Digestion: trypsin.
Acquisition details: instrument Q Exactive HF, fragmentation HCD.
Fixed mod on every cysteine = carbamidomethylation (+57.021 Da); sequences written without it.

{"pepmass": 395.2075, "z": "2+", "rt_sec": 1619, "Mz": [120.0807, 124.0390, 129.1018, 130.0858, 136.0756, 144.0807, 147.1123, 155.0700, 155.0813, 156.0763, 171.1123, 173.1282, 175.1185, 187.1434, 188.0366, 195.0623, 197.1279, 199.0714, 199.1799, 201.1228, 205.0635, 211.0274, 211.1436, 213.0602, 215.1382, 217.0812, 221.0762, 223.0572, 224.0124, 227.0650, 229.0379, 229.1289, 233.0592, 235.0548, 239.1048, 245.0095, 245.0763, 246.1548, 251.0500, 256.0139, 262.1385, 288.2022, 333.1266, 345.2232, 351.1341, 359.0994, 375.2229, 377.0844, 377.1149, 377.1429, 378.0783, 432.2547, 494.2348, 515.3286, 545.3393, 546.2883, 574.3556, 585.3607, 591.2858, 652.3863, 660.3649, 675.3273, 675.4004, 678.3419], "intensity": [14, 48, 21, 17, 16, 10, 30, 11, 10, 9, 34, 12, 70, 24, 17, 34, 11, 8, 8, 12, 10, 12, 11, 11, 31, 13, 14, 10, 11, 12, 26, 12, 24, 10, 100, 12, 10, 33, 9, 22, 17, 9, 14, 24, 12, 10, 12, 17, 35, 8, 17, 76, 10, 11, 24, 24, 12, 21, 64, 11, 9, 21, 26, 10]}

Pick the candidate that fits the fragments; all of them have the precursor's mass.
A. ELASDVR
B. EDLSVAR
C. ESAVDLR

B.

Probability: 99%
Identified fragments: 175.1185 [y1], 217.0812 [a2], 227.0650 [b2-H2O], 229.1289 [y2-NH3], 245.0763 [b2], 246.1548 [y2], 345.2232 [y3], 432.2547 [y4], 545.3393 [y5], 660.3649 [y6]